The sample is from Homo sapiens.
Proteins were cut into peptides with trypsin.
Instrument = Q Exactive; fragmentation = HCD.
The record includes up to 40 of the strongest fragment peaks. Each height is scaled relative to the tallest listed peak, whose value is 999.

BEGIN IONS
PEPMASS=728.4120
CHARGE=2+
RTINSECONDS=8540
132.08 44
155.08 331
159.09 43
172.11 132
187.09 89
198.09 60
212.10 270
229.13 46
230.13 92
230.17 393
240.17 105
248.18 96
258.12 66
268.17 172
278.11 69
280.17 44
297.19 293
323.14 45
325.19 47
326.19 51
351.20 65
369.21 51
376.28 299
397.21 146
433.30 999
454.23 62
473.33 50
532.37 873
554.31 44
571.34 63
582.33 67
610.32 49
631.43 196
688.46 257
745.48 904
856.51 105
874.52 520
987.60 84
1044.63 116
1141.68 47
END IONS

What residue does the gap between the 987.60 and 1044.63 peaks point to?
Here the gap is 57.03, a match for glycine (G) with its residue mass of 57.02.

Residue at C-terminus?
Lysine, symbol K.

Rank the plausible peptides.
AWGPGLEGGVVGK(+229.16)
Estimated probability: 99%
Other candidates: nothing close

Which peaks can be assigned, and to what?
376.28 -> y1; 433.30 -> y2; 532.37 -> y3; 631.43 -> y4; 688.46 -> y5; 745.48 -> y6; 874.52 -> y7; 987.60 -> y8; 1044.63 -> y9; 1141.68 -> y10; 571.34 -> y10^2+; 258.12 -> b2; 856.51 -> y7-H2O; 230.13 -> a2; 155.08 -> internal GP; 212.10 -> internal GPG; 268.17 -> internal PGL; 325.19 -> internal GPGL; 397.21 -> internal PGLE; 454.23 -> internal PGLEG; 159.09 -> W immonium; 230.17 -> whole tag

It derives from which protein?
Filamin-A (FLNA, P21333), residues 581 to 593.

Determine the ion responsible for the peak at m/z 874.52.
m/z 874.52 = y7; the last 7 residues (EGGVVGK), charge 1+.